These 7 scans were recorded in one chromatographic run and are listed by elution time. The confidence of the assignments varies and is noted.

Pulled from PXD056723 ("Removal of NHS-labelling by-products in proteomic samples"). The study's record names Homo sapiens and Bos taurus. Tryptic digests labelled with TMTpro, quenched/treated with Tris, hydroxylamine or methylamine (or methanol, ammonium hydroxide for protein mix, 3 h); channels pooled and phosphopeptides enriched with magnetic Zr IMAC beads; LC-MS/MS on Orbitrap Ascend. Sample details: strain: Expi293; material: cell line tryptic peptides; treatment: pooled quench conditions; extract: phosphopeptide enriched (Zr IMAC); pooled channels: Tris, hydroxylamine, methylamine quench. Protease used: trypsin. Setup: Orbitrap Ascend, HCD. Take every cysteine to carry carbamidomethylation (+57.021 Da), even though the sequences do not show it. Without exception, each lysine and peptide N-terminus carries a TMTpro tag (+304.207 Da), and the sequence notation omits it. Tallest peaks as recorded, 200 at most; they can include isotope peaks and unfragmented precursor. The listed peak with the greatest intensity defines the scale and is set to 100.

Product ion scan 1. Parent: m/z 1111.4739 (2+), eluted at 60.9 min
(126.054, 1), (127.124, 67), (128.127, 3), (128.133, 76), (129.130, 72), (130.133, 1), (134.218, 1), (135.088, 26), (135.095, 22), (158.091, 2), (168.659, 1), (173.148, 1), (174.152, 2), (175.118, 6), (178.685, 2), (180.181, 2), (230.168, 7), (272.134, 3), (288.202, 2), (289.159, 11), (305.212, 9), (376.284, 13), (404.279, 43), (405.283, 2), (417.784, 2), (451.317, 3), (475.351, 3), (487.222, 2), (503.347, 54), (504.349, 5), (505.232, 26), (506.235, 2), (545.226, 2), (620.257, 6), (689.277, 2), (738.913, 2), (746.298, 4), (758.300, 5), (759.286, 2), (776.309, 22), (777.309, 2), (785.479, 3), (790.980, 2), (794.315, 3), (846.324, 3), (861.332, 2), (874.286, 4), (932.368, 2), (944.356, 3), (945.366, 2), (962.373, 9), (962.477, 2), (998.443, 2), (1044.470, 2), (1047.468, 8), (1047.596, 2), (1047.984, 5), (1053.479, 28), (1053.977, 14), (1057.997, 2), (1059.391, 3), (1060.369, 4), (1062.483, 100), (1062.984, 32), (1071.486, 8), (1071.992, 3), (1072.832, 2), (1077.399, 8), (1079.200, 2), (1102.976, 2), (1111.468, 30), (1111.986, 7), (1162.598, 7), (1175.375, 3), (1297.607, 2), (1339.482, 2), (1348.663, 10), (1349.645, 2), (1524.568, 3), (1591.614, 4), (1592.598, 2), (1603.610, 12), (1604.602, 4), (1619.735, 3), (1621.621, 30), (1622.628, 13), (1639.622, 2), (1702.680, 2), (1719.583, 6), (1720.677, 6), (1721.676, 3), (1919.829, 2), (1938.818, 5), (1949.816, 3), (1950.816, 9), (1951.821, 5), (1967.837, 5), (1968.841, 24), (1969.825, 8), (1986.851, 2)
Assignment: VVPGQFDDADSS(ph)DSENR
Est. probability: 85%
Also possible: VVPGQFDDADS(ph)SDSENR (prob. 15%)
The fragments leave the site open.
Peaks accounted for for the leading candidate: 127.124 is reporter ion, 128.127 is reporter ion, 128.133 is reporter ion, 129.130 is reporter ion, 130.133 is reporter ion, 158.091 is y(1)-NH3, 175.118 is y(1), 272.134 is y(2)-NH3, 289.159 is y(2), 305.212 is tag ion, 376.284 is a(1), 404.279 is b(1), 405.283 is b(1) M+1, 475.351 is a(2), 487.222 is y(4)-H2O, 503.347 is b(2), 504.349 is b(2) M+1, 505.232 is y(4), 506.235 is y(4) M+1, 620.257 is y(5), 689.277 is y(6)-H3PO4, 776.309 is y(7)-H3PO4, 777.309 is y(7)-H3PO4 M+1, 785.479 is b(5), 874.286 is y(7), 962.373 is y(9)-H3PO4, 1062.483 is precursor-H3PO4²⁺, 1062.984 is precursor-H3PO4²⁺ M+1, 1077.399 is y(10)-H3PO4, 1111.468 is precursor²⁺, 1162.598 is b(8), 1175.375 is y(10), 1339.482 is y(12)-H3PO4, 1348.663 is b(10), 1524.568 is y(14)-H3PO4, 1619.735 is b(13)-H3PO4, 1621.621 is y(15)-H3PO4, 1622.628 is y(15)-H3PO4 M+1, 1720.677 is y(16)-H3PO4, 1721.676 is y(16)-H3PO4 M+1

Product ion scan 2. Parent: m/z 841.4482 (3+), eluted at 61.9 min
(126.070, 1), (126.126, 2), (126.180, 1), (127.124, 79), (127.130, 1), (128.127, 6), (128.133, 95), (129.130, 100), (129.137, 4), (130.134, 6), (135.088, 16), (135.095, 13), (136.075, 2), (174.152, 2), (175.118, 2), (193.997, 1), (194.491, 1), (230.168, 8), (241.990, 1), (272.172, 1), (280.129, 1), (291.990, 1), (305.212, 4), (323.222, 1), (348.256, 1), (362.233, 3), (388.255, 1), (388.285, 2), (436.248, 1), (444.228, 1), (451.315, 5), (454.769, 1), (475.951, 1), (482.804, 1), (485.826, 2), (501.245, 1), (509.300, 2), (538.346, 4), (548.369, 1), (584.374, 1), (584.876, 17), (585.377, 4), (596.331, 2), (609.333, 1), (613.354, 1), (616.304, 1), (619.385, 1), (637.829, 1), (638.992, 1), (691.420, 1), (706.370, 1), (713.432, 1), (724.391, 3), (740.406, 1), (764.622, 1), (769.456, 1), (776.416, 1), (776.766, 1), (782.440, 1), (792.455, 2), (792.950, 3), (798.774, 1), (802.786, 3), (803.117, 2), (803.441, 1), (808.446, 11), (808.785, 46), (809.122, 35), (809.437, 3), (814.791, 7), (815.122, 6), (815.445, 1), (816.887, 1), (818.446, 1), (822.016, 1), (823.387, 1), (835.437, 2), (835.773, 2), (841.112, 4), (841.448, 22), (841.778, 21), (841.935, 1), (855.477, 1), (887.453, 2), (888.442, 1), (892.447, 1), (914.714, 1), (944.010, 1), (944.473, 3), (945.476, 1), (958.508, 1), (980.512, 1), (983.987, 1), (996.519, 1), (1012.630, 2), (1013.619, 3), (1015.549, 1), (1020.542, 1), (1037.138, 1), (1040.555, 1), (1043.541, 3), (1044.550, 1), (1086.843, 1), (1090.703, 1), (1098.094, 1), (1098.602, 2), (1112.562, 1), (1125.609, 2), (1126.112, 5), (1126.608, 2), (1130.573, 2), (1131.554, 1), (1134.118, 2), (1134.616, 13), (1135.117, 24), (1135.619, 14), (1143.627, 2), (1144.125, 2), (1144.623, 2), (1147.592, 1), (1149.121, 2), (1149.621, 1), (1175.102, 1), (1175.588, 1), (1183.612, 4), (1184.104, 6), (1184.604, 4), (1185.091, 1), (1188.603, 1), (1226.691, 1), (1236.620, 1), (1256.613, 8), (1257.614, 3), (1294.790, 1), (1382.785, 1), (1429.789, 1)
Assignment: GFSQYGVSGS(ph)PTKSK
Est. probability: 98%
Also possible: nothing close
Peaks accounted for: 126.126 is reporter ion, 127.124 is reporter ion, 127.130 is reporter ion, 128.127 is reporter ion, 128.133 is reporter ion, 129.130 is reporter ion, 129.137 is reporter ion, 130.134 is reporter ion, 136.075 is imm. Y, 305.212 is tag ion, 362.233 is b(1), 451.315 is y(1), 485.826 is y(3)²⁺, 509.300 is b(2), 538.346 is y(2), 584.876 is y(5)²⁺, 585.377 is y(5)²⁺ M+1, 596.331 is b(3), 619.385 is y(6)-H3PO4²⁺, 691.420 is y(8)-H3PO4²⁺, 724.391 is b(4), 740.406 is y(8)²⁺, 769.456 is y(10)-H3PO4²⁺, 808.785 is precursor-H3PO4³⁺, 809.122 is precursor-H3PO4³⁺ M+1, 809.437 is y(10)-H2O²⁺, 818.446 is y(10)²⁺, 835.437 is precursor-H2O³⁺, 835.773 is precursor-H2O³⁺ M+1, 841.448 is precursor³⁺, 841.778 is precursor³⁺ M+1, 887.453 is b(5), 944.010 is b(13)-H3PO4²⁺, 944.473 is b(6), 945.476 is b(6) M+1, 983.987 is b(13)-H2O²⁺, 1015.549 is a(7), 1043.541 is b(7), 1044.550 is b(7) M+1, 1112.562 is b(8)-H2O, 1130.573 is b(8), 1256.613 is b(10)-H3PO4, 1257.614 is b(10)-H3PO4 M+1, 1294.790 is y(7)-H3PO4

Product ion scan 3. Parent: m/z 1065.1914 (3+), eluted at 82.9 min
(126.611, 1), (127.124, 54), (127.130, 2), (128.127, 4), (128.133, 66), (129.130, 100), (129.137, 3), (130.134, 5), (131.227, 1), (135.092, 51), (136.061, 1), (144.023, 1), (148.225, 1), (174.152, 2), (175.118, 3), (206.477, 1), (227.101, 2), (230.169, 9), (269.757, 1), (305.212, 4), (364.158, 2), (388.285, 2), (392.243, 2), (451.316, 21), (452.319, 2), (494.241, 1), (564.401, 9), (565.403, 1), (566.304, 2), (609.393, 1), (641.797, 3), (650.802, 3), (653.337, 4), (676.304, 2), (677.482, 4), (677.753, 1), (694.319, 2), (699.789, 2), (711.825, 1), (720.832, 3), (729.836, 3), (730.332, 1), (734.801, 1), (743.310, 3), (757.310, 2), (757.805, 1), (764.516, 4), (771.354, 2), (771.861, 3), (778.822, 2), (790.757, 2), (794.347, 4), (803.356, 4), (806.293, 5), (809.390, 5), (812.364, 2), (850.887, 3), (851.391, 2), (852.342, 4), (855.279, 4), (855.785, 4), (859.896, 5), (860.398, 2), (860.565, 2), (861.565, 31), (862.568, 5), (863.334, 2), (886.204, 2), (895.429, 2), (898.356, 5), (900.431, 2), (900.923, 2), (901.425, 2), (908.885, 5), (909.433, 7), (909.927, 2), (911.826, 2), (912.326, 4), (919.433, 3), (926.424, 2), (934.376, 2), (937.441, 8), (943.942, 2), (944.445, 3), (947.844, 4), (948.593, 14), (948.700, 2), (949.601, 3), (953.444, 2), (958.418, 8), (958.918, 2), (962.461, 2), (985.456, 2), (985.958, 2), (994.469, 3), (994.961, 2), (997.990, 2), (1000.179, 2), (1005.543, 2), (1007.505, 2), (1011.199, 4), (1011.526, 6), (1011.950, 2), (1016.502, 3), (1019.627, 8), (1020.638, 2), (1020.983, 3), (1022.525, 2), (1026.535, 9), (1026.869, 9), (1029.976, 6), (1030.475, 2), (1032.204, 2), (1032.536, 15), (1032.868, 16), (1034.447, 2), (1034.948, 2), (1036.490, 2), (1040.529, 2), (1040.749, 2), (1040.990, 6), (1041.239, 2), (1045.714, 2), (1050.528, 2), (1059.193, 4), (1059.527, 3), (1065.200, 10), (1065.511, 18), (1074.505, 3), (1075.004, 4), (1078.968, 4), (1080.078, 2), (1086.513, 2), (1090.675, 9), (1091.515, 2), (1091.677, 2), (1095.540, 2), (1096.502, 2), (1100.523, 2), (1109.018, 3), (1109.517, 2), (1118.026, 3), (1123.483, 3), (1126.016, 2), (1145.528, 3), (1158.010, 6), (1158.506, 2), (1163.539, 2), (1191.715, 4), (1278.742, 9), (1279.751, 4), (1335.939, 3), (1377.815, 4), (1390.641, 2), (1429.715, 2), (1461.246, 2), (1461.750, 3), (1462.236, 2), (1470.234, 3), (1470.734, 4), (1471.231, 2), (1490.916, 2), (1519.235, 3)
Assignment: SSSSS(ph)SQPEHSAM(ox)LVSTAASPSLIK
Est. probability: 55%
Also possible: SSSSSS(ph)QPEHSAM(ox)LVSTAASPSLIK (prob. 40%)
The fragments leave the site open.
Peaks accounted for for the leading candidate: 127.124 is reporter ion, 127.130 is reporter ion, 128.127 is reporter ion, 128.133 is reporter ion, 129.130 is reporter ion, 129.137 is reporter ion, 130.134 is reporter ion, 227.101 is int PE, 305.212 is tag ion, 364.158 is int PEH, 392.243 is b(1), 451.316 is y(1), 452.319 is y(1) M+1, 564.401 is y(2), 565.403 is y(2) M+1, 566.304 is b(3), 650.802 is b(10)-H3PO4²⁺, 653.337 is b(4), 677.482 is y(3), 694.319 is b(11)-H3PO4²⁺, 699.789 is b(10)²⁺, 729.836 is b(12)-H3PO4²⁺, 730.332 is b(12)-H3PO4²⁺ M+1, 734.801 is b(11)-NH3²⁺, 743.310 is b(11)²⁺, 764.516 is y(4), 778.822 is b(12)²⁺, 803.356 is b(13)-H3PO4²⁺, 809.390 is b(6)-H3PO4, 852.342 is b(13)²⁺, 859.896 is b(14)-H3PO4²⁺, 860.398 is b(14)-H3PO4²⁺ M+1, 861.565 is y(5), 862.568 is y(5) M+1, 908.885 is b(14)²⁺, 909.433 is b(15)-H3PO4²⁺, 909.927 is b(15)-H3PO4²⁺ M+1, 937.441 is b(7)-H3PO4, 948.593 is y(6), 949.601 is y(6) M+1, 958.418 is b(15)²⁺, 958.918 is b(15)²⁺ M+1, 1019.627 is y(7), 1020.638 is y(7) M+1, 1032.536 is precursor-H3PO4³⁺, 1032.868 is precursor-H3PO4³⁺ M+1, 1059.193 is precursor-H2O³⁺, 1059.527 is precursor-H2O³⁺ M+1, 1065.200 is precursor³⁺, 1074.505 is b(19)-H3PO4²⁺, 1075.004 is b(19)-H3PO4²⁺ M+1, 1078.968 is b(18)-H2O²⁺, 1080.078 is y(18)²⁺, 1090.675 is y(8), 1091.677 is y(8) M+1, 1118.026 is b(20)-H3PO4²⁺, 1123.483 is b(19)²⁺, 1158.010 is b(20)-H2O²⁺, 1158.506 is b(20)-H2O²⁺ M+1, 1163.539 is b(9)-H3PO4, 1191.715 is y(9), 1278.742 is y(10), 1279.751 is y(10) M+1, 1377.815 is y(11), 1490.916 is y(12)

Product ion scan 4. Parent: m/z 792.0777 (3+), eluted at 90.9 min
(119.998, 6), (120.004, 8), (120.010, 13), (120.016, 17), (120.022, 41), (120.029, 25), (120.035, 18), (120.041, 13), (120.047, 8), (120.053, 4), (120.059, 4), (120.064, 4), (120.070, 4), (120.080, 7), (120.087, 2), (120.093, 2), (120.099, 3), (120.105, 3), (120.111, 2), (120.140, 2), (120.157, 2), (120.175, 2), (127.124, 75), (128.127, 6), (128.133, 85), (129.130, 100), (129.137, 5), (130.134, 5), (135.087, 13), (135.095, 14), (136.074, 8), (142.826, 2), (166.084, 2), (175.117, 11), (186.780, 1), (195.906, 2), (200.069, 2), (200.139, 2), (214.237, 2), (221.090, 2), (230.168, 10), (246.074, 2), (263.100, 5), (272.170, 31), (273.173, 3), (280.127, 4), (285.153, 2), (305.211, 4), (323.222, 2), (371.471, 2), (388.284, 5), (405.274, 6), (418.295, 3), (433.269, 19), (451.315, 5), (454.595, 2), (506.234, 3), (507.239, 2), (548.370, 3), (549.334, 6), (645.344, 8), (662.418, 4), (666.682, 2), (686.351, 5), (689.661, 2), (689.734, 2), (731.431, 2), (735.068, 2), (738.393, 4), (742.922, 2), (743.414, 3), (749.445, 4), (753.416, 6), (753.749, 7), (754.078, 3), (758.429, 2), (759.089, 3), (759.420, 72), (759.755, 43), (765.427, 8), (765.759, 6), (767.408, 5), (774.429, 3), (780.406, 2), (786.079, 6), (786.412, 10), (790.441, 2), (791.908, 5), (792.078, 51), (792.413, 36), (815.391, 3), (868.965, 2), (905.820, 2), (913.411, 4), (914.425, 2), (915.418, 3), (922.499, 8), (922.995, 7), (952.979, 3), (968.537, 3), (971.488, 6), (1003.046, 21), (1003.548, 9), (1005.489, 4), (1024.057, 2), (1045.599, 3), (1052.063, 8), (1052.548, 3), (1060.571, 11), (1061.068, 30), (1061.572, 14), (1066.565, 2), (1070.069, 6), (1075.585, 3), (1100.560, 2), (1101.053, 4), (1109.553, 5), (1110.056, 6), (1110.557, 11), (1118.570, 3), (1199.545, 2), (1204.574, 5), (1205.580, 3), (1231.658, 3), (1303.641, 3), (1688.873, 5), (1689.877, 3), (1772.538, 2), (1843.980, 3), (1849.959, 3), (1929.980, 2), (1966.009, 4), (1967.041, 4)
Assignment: QPDISCILGTGGKS(ph)PR
Est. probability: 98%
Also possible: nothing close
Peaks accounted for: 127.124 is reporter ion, 128.127 is reporter ion, 128.133 is reporter ion, 129.130 is reporter ion, 129.137 is reporter ion, 130.134 is reporter ion, 175.117 is y(1), 272.170 is y(2), 273.173 is y(2) M+1, 305.211 is tag ion, 405.274 is a(1), 433.269 is b(1), 645.344 is b(3), 758.429 is b(4), 759.420 is precursor-H3PO4³⁺, 759.755 is precursor-H3PO4³⁺ M+1, 786.079 is precursor-H2O³⁺, 786.412 is precursor-H2O³⁺ M+1, 792.078 is precursor³⁺, 792.413 is precursor³⁺ M+1, 922.499 is y(15)-H3PO4²⁺, 922.995 is y(15)-H3PO4²⁺ M+1, 968.537 is b(13)²⁺, 971.488 is y(15)²⁺, 1003.046 is b(14)-H3PO4²⁺, 1003.548 is b(14)-H3PO4²⁺ M+1, 1005.489 is b(6), 1045.599 is y(8)-H3PO4, 1100.560 is b(15)²⁺, 1101.053 is b(15)²⁺ M+1, 1118.570 is b(7), 1231.658 is b(8), 1843.980 is y(15)-H3PO4

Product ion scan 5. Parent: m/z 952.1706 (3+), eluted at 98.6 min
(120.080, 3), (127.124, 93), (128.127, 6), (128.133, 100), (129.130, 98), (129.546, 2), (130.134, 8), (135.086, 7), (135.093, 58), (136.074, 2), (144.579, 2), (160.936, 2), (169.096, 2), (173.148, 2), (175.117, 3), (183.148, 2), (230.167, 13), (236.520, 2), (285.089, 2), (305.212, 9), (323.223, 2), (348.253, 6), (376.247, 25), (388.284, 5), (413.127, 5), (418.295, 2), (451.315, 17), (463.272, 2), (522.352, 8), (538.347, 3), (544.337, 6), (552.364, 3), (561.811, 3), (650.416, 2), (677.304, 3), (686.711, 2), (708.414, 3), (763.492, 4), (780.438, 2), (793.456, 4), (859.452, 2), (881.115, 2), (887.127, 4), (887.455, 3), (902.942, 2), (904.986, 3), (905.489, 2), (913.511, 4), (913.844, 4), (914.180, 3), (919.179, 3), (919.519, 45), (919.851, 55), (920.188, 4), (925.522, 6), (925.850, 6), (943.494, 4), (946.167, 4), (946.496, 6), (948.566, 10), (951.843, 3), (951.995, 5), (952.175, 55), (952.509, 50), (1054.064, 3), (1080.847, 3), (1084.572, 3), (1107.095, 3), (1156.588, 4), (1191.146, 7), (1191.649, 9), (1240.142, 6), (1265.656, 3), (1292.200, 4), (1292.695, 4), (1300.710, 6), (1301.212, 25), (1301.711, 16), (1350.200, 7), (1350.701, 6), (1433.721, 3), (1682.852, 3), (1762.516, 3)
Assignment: APAPLGTVADS(ph)LRASDGQLQAK
Est. probability: 45%
Also possible: APAPLGTVADSLRAS(ph)DGQLQAK (prob. 25%); APAPLGT(ph)VADSLRASDGQLQAK (prob. 20%)
The fragments leave the site open.
Peaks accounted for for the leading candidate: 127.124 is reporter ion, 128.127 is reporter ion, 128.133 is reporter ion, 129.130 is reporter ion, 130.134 is reporter ion, 169.096 is int PA, 305.212 is tag ion, 348.253 is a(1), 376.247 is b(1), 451.315 is y(1), 522.352 is y(2), 544.337 is b(3), 650.416 is y(3), 763.492 is y(4), 780.438 is y(12)-H3PO4²⁺, 904.986 is b(16)-H3PO4²⁺, 905.489 is b(16)-H3PO4²⁺ M+1, 919.519 is precursor-H3PO4³⁺, 919.851 is precursor-H3PO4³⁺ M+1, 920.188 is precursor-H3PO4³⁺ M+2, 946.167 is precursor-H2O³⁺, 946.496 is precursor-H2O³⁺ M+1, 948.566 is y(6), 952.175 is precursor³⁺, 952.509 is precursor³⁺ M+1, 1054.064 is b(19)-H3PO4²⁺, 1107.095 is y(19)-H3PO4²⁺, 1191.146 is y(21)-H3PO4²⁺, 1191.649 is y(21)-H3PO4²⁺ M+1, 1240.142 is y(21)²⁺

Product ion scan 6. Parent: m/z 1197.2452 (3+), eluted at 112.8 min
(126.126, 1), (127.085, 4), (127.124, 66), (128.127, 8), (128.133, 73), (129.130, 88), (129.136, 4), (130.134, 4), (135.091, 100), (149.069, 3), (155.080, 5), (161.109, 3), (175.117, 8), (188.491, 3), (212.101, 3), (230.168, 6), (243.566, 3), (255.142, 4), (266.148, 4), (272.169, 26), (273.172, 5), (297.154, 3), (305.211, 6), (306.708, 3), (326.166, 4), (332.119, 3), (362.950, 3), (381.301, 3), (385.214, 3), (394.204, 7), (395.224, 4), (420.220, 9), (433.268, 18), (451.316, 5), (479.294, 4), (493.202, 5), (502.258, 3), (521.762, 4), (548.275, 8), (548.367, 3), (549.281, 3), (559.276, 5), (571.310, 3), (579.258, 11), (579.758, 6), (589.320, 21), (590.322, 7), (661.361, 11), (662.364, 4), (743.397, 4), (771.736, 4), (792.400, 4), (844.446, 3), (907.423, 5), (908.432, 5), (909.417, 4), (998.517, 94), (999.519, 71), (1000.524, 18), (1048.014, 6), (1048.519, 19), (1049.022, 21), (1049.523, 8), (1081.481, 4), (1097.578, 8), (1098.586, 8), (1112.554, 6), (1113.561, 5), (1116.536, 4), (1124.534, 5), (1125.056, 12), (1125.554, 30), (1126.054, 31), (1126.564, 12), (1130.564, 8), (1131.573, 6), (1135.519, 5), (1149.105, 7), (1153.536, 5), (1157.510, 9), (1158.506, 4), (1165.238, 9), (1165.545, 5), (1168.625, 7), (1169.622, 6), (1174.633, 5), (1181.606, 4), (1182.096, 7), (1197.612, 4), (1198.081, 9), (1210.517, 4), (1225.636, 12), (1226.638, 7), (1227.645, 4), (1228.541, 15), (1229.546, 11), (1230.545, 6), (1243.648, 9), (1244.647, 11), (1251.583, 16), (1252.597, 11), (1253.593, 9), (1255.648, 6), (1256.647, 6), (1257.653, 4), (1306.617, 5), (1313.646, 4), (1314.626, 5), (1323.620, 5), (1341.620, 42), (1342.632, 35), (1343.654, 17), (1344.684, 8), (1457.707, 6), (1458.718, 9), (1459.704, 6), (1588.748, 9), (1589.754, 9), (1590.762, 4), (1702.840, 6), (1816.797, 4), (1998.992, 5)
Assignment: QSS(ph)PSTNAALPGPPAQLMDSSAVPGTALGTEPR
Est. probability: 80%
Also possible: QS(ph)SPSTNAALPGPPAQLMDSSAVPGTALGTEPR (prob. 15%)
The fragments leave the site open.
Peaks accounted for for the leading candidate: 126.126 is reporter ion, 127.085 is int PG-CO, 127.124 is reporter ion, 128.127 is reporter ion, 128.133 is reporter ion, 129.130 is reporter ion, 129.136 is reporter ion, 130.134 is reporter ion, 155.080 is int PG, 175.117 is y(1), 255.142 is y(2)-NH3, 266.148 is int PPA, 272.169 is y(2), 273.172 is y(2) M+1, 297.154 is int PAQ, 305.211 is tag ion, 394.204 is int PPAQ, 420.220 is int PGPPA, 433.268 is b(1), 502.258 is y(4), 548.275 is int PGPPAQ, 549.281 is int PGPPAQ M+1, 559.276 is y(5), 589.320 is b(3)-H3PO4, 590.322 is b(3)-H3PO4 M+1, 743.397 is y(7), 844.446 is y(8), 998.517 is y(10), 999.519 is y(10) M+1, 1000.524 is y(10) M+2, 1048.014 is y(21)²⁺, 1097.578 is y(11), 1098.586 is y(11) M+1, 1116.536 is y(23)-NH3²⁺, 1125.056 is y(23)²⁺, 1125.554 is y(23)²⁺ M+1, 1126.054 is y(23)²⁺ M+2, 1126.564 is y(23)²⁺ M+3, 1130.564 is b(9)-H3PO4, 1131.573 is b(9)-H3PO4 M+1, 1157.510 is b(8), 1158.506 is b(8) M+1, 1168.625 is y(12), 1169.622 is y(12) M+1, 1181.606 is y(24)²⁺, 1228.541 is b(9), 1229.546 is b(9) M+1, 1230.545 is b(9) M+2, 1243.648 is b(10)-H3PO4, 1244.647 is b(10)-H3PO4 M+1, 1255.648 is y(13), 1256.647 is y(13) M+1, 1257.653 is y(13) M+2, 1323.620 is b(10)-H2O, 1341.620 is b(10), 1342.632 is b(10) M+1, 1457.707 is y(15), 1458.718 is y(15) M+1, 1588.748 is y(16), 1589.754 is y(16) M+1, 1590.762 is y(16) M+2

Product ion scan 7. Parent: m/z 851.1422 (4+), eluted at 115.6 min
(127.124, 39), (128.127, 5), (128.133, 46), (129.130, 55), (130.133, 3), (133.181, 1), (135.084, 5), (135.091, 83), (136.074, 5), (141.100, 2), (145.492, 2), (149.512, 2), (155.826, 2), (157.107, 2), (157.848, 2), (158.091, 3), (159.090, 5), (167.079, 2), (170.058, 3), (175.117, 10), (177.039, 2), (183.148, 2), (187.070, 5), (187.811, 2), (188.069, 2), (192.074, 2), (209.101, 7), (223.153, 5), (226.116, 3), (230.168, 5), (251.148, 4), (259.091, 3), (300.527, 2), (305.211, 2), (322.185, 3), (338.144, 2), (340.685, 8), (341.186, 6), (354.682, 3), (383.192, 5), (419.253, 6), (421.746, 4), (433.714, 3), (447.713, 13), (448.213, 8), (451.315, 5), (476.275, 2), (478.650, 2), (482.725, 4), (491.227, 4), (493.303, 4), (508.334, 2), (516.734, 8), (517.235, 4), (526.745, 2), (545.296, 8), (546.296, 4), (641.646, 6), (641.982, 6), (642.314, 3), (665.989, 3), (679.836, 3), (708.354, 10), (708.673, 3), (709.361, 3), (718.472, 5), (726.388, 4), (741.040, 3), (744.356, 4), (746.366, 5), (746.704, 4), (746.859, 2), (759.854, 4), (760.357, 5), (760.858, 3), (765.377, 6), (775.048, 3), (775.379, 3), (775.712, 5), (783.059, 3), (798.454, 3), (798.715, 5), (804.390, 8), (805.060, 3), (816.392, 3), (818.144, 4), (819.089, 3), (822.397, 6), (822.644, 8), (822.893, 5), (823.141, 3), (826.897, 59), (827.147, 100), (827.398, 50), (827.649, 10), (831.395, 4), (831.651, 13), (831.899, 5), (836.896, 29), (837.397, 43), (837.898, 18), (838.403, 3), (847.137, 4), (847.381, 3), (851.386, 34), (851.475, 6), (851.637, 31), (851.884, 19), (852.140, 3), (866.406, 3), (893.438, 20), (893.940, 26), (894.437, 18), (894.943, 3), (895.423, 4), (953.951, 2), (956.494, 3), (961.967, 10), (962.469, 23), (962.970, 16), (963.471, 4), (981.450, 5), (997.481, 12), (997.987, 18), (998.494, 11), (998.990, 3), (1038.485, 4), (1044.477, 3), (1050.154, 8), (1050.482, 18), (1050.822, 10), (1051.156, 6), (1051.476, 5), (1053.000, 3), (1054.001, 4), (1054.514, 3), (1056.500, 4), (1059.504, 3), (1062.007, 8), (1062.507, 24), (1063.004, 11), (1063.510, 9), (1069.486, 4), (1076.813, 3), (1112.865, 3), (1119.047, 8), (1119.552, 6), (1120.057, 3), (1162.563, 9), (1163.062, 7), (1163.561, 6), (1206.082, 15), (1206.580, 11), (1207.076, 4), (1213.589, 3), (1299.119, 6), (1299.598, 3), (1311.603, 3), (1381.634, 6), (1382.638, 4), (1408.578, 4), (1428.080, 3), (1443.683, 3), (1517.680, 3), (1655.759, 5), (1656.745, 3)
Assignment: NGS(ph)YGESSLEAHIWQEEEEVVQANRR
Est. probability: 99%
Also possible: nothing close
Peaks accounted for: 127.124 is reporter ion, 128.127 is reporter ion, 128.133 is reporter ion, 129.130 is reporter ion, 130.133 is reporter ion, 136.074 is imm. Y, 157.107 is y(1)-H2O, 158.091 is y(1)-NH3, 159.090 is imm. W, 175.117 is y(1), 305.211 is tag ion, 322.185 is int AHI, 338.144 is int EAH, 419.253 is b(1), 421.746 is y(7)²⁺, 476.275 is b(2), 545.296 is b(3)-H3PO4, 546.296 is b(3)-H3PO4 M+1, 641.646 is y(15)³⁺, 641.982 is y(15)³⁺ M+1, 642.314 is y(15)³⁺ M+2, 708.354 is b(4)-H3PO4, 709.361 is b(4)-H3PO4 M+1, 726.388 is y(6)-NH3, 759.854 is b(12)-H3PO4²⁺, 760.357 is b(12)-H3PO4²⁺ M+1, 760.858 is b(12)-H3PO4²⁺ M+2, 765.377 is b(5)-H3PO4, 775.048 is y(19)³⁺, 775.379 is y(19)³⁺ M+1, 775.712 is y(19)³⁺ M+2, 816.392 is b(13)-H3PO4²⁺, 836.896 is y(13)²⁺, 837.397 is y(13)²⁺ M+1, 837.898 is y(13)²⁺ M+2, 838.403 is y(13)²⁺ M+3, 893.438 is y(14)²⁺, 893.940 is y(14)²⁺ M+1, 894.437 is y(14)²⁺ M+2, 894.943 is y(14)²⁺ M+3, 961.967 is y(15)²⁺, 981.450 is b(7)-H3PO4, 997.481 is y(16)²⁺, 997.987 is y(16)²⁺ M+1, 998.494 is y(16)²⁺ M+2, 998.990 is y(16)²⁺ M+3, 1053.000 is y(17)-H2O²⁺, 1062.007 is y(17)²⁺, 1381.634 is b(11)-H3PO4, 1382.638 is b(11)-H3PO4 M+1, 1408.578 is b(10), 1655.759 is y(13)-NH3